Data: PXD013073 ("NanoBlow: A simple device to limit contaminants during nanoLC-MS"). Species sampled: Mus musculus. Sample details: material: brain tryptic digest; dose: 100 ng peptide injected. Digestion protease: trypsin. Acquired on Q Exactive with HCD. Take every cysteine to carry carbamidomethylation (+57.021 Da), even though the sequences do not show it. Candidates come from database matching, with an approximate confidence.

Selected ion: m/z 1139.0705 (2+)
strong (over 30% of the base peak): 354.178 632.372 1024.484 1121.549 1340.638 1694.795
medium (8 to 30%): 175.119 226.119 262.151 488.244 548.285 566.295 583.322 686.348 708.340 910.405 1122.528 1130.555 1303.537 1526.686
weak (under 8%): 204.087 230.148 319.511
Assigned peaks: 175.12 is y1 | 226.12 is int(PQ) | 230.15 is b2 | 262.15 is y2 | 354.18 is int(PQQ) | 488.24 is y4 | 566.30 is b5-17 | 583.32 is b5 | 686.35 is y6 | 1024.48 is y19^2 | 1130.56 is prec-17^2 | 1340.64 is y12 | 1526.69 is y14 | 1694.80 is y16
Possible peptides:
1) TKPQQPAGEPATQEQPTPESR - probable
Calculated mass: 2276.1033 Da
Mass error: +10.2 ppm
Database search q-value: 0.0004
From protein: Rabphilin-3A (Rph3a, P47708)
Species: Mus musculus
Neutral mass: 2276.126 Da
Residues the ladder does not order: T1-K2, P3-Q5, P6-A7, G8-E9, P10-Q15, P16-T17, P18-E19